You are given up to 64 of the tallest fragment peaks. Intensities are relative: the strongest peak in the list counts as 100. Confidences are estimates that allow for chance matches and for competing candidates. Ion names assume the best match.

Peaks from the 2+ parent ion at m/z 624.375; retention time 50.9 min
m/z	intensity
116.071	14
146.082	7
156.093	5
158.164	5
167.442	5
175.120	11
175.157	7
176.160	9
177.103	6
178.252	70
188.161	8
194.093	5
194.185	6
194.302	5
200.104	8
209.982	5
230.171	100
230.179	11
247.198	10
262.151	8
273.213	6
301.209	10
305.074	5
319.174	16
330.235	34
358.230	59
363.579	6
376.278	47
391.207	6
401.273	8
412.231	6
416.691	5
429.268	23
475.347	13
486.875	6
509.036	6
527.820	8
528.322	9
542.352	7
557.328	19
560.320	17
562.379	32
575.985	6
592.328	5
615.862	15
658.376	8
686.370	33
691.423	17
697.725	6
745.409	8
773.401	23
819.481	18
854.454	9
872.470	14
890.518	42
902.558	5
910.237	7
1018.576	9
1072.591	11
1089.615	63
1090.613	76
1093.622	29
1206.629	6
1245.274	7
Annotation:
* 230.171 = tag ion
* 330.235 = a1
* 358.230 = b1
* 376.278 = y1
* 401.273 = a2
* 429.268 = b2
* 475.347 = y2
* 557.328 = b3
* 562.379 = y3
* 615.862 = prec-NH3 2+
* 658.376 = a4
* 686.370 = b4
* 691.423 = y4
* 745.409 = a5
* 773.401 = b5
* 819.481 = y5
* 854.454 = b6-H2O
* 872.470 = b6
* 890.518 = y6
Possible peptides:
1. [TMT6plex]-QAQESVK[TMT6plex] (confidence 0.99)
Calculated mass: 1246.7287 Da | Intensity explained: 49% | Bonds covered: 6 of 6 | From protein: Small ribosomal subunit protein uS2 (rpsB, B8FRG5) | Protein positions: 75-81 | Organism: Desulfitobacterium hafniense

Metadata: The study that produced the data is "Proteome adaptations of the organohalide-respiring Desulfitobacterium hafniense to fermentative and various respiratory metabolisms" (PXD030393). The sample analysed here came from Desulfitobacterium hafniense DCB-2. The enzyme used for digestion was trypsin. MS/MS on Orbitrap Fusion Lumos, fragmentation by HCD.